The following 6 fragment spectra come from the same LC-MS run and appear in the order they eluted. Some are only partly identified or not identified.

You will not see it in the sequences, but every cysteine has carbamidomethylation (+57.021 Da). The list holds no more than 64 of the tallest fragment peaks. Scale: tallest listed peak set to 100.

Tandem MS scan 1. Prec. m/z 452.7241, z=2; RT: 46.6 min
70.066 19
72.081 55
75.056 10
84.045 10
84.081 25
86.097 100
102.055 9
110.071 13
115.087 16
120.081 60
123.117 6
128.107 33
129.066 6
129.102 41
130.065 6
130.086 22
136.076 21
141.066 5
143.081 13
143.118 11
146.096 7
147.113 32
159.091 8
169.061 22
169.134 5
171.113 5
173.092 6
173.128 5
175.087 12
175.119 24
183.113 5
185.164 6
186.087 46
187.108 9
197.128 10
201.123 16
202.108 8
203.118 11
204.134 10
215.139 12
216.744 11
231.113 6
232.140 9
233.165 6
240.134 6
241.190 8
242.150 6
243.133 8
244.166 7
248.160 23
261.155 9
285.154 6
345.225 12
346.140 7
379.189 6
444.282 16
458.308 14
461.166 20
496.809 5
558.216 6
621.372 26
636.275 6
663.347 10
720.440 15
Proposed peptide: (+26)-FGDDPVTK [0.85]
Calculated monoisotopic mass: 903.4338 Da
Annotation:
ion	m/z
immonium F	120.08
immonium V	72.08
y(1)-H2O	129.10
y(1)	147.11
immonium K-NH3	84.08
y(2)	248.16
y(1)-NH3	130.09
b(4)	461.17
immonium P	70.07
y(4)	444.28
a(2)	203.12
b(3)	346.14
a(1)	146.10
b(2)	231.11
b(5)	558.22

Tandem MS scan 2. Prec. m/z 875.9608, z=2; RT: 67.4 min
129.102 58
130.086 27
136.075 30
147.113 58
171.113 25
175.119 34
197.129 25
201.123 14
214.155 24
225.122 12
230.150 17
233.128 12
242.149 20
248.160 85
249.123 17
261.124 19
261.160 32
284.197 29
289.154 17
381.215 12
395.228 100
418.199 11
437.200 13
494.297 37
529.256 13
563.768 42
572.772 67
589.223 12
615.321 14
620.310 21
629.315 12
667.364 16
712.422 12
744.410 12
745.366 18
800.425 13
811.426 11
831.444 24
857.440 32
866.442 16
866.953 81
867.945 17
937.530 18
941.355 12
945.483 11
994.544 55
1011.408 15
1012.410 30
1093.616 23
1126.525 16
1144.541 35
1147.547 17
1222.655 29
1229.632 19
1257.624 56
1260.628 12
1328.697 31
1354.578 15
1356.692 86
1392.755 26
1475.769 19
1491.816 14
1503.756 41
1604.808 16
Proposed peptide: (ac)-VFEGNRPTNSIVFTK [0.75]
Annotation:
ion	m/z
y(3)	395.23
b(12)	1356.69
y(2)	248.16
precursor-H2O++	866.95
b(10)++	572.77
y(1)-H2O	129.10
y(1)	147.11
b(11)	1257.62
b(10)-H2O++	563.77
b(13)	1503.76
y(4)	494.30
b(10)	1144.54
a(2)	261.16
a(12)	1328.70
y(1)-NH3	130.09
b(11)-H2O++	620.31
a(13)	1475.77
a(11)	1229.63
b(6)	745.37
internal-FT	249.12
b(2)	289.15
y(2)-H2O	230.15
b(10)-H2O	1126.53
y(12)++	667.36
b(14)	1604.81
internal-SI	201.12
b(9)++	529.26
b(11)++	629.32
b(3)	418.20

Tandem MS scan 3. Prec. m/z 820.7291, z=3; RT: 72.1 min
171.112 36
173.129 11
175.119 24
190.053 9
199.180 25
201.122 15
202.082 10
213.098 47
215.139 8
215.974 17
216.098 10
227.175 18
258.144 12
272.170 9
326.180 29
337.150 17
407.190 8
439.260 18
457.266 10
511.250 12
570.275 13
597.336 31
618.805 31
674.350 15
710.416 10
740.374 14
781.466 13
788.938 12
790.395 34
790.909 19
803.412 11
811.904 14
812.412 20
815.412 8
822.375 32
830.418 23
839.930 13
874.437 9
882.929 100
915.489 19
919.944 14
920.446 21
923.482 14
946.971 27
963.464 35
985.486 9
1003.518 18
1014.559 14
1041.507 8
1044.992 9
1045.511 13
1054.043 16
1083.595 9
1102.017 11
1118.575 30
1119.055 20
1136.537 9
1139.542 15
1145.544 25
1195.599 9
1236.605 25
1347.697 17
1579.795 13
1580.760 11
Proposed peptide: AVSGGYSCVTMGGDHSLAIGTIIGH [0.99]
Calculated monoisotopic mass: 2459.1573 Da
Annotation:
ion	m/z
y(2)	213.10
b(2)	171.11
y(19)++	963.46
y(16)++	790.40
y(6)	597.34
y(3)	326.18
y(23)++	1145.54
y(18)++ M+1	920.45
y(4)	439.26
y(14)	1347.70
y(14)++	674.35
y(18)++	919.94
y(8)	781.47
y(16)	1579.80
y(17)++	839.93
b(3)	258.14
y(22)++	1102.02
internal-SGG	202.08
y(7)	710.42
y(23)-H2O++	1136.54
y(20)++	1044.99

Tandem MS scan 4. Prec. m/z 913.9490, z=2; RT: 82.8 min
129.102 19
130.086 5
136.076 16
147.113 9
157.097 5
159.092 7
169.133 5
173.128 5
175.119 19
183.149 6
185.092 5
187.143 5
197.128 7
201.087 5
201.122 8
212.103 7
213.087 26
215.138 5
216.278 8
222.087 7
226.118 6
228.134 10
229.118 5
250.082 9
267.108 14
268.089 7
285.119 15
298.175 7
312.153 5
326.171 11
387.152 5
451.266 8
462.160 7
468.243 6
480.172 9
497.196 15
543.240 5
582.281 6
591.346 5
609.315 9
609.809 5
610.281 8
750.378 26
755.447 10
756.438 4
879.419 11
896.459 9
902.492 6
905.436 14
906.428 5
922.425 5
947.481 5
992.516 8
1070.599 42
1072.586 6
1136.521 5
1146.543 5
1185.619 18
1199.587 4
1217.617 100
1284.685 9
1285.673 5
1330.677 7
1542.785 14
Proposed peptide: (ac)-QNPDIPQLEPSDYLR [0.85]
Calculated monoisotopic mass: 1825.8846 Da
Annotation:
ion	m/z
y(10)	1217.62
internal-PD	213.09
y(6)	750.38
y(1)	175.12
immonium Y	136.08
b(2)	285.12
b(4)	497.20
b(2)-H2O	267.11
y(13)	1542.79
precursor-NH3++	905.44
y(7)	879.42
internal-PDI	326.17
y(10)++	609.32
b(4)-NH3	480.17
y(8)	992.52
internal-DI-CO	201.12
y(3)	451.27
b(5)	610.28
internal-NP	212.10
b(2)-NH3	268.09
internal-PQ	226.12
internal-PQLE	468.24
internal-PS-CO	157.10
internal-PS	185.09
internal-DI	229.12

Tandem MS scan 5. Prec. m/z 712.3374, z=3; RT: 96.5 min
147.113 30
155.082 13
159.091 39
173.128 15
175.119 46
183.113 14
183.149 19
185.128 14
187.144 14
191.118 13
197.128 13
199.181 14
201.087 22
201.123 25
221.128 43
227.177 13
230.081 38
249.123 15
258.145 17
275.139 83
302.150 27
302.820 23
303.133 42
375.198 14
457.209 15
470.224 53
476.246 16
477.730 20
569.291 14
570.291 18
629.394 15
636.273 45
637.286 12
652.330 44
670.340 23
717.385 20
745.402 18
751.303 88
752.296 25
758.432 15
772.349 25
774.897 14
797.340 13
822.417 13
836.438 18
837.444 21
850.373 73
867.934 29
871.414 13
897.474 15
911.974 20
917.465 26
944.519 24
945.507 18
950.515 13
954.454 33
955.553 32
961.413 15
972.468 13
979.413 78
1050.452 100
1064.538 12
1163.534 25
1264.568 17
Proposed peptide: (+26)-EFPGLSDVTIAEVDCTAER [0.85]
Calculated monoisotopic mass: 2133.9888 Da
Annotation:
ion	m/z
y(9)	1050.45
y(6)	751.30
a(2)	275.14
y(8)	979.41
y(7)	850.37
internal-PGLSD	470.22
y(1)	175.12
y(5)	636.27
b(2)	303.13
b(9)-H2O	954.45
internal-FPG	302.15
internal-LS	201.12
y(10)	1163.53
b(7)	772.35
internal-AE	201.09
b(5)	570.29
internal-GLS	258.15
y(4)	476.25
y(8)-H2O	961.41
b(4)	457.21
internal-LS-CO	173.13
internal-PGLSDV	569.29
internal-IA	185.13
internal-LS-H2O	183.11
y(3)	375.20
b(9)	972.47
internal-PG	155.08
b(8)	871.41

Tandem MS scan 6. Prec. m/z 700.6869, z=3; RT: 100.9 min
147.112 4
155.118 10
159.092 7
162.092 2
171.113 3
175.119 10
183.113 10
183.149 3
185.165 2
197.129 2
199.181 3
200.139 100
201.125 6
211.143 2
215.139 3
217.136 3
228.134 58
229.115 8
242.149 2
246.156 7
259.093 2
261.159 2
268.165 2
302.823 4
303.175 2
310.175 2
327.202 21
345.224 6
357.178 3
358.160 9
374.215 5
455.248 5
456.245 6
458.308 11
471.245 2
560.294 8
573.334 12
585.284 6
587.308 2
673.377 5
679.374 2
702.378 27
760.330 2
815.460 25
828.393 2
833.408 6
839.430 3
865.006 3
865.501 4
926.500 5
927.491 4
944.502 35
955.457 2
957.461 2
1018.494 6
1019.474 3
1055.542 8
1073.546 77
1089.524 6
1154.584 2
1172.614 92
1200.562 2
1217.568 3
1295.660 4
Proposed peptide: GLGN(deam)GLALWQAGQCLWAQR [0.90]
Calculated monoisotopic mass: 2099.0371 Da
Annotation:
ion	m/z
a(3)	200.14
b(3)	228.13
y(1)	175.12
y(4)	560.29
immonium W	159.09
y(8)	1018.49
y(9)	1089.52
y(6)	833.41
y(5)	673.38
y(3)	374.22
b(2)	171.11
internal-N(deam)GLA	357.18
internal-GLA	242.15
y(2)	303.18
y(10)-NH3	1200.56
b(8)-H2O	679.37

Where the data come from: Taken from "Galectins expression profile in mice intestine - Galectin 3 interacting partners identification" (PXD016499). Sample from Mus musculus. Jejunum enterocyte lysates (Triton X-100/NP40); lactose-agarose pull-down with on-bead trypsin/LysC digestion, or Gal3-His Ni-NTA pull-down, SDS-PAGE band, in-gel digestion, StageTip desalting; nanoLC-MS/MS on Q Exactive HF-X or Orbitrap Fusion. Experimental condition: strain: C57BL/6; material: jejunum enterocytes. The digesting enzyme was trypsin. The experiment used HCD for fragmentation.